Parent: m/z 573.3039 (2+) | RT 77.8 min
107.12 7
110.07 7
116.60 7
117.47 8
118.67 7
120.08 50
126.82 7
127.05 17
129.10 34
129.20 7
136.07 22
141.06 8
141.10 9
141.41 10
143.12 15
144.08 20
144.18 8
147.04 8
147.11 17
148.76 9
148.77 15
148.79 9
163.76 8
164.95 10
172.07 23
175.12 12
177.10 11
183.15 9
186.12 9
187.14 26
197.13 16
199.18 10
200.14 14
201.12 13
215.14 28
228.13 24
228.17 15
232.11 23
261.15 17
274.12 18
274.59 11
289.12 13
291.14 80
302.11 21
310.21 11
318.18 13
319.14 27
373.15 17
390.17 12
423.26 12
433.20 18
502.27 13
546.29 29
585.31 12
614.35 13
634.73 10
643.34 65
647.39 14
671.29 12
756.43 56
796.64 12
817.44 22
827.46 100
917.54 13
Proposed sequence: (+57.02)-NFAIGYYLK
Posterior probability: 0.70
Neutral mass: 1144.593 Da
Labelled peaks: y1 +K (147.11) | y3 +YL (423.26) | y5 +GY (643.34) | y6 +I (756.43) | y7 +A (827.46) | b1 +(+57.02)-N (172.07) | b2 +F (319.14) | b3 +A (390.17) | y1-H2O (129.10) | b2-NH3 (302.11) | b3-NH3 (373.15) | a1 (144.08) | a2 (291.14) | Imm-F (120.08) | Imm-Y (136.07)

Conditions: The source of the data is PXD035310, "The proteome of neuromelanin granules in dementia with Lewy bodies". Organism: Homo sapiens. The sample was digested using trypsin. Acquired on Orbitrap Fusion Lumos with HCD.